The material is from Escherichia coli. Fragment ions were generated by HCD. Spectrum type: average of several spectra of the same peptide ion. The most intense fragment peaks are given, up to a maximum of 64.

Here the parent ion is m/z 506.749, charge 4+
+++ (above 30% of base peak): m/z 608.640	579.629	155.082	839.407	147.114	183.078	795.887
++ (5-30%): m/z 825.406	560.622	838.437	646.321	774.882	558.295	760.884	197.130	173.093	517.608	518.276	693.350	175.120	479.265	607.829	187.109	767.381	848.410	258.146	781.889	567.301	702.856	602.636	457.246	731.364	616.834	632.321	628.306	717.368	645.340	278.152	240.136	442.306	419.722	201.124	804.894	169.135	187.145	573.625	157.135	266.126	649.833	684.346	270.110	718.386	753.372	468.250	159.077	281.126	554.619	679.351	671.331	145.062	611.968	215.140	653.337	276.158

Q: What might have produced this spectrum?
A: EASGEDLLRRPEMTYEK (99%)

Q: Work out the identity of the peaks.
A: 147.114 (y1) | 276.158 (y2) | 479.265 (y11^3+) | 517.608 (y12^3+) | 560.622 (y13^3+) | 579.629 (y14^3+) | 608.640 (y15^3+) | 632.321 (y16^3+) | 258.146 (y2-H2O) | 653.337 (y10-NH3^2+) | 183.078 (b2-H2O) | 270.110 (b3-H2O) | 173.093 (a2)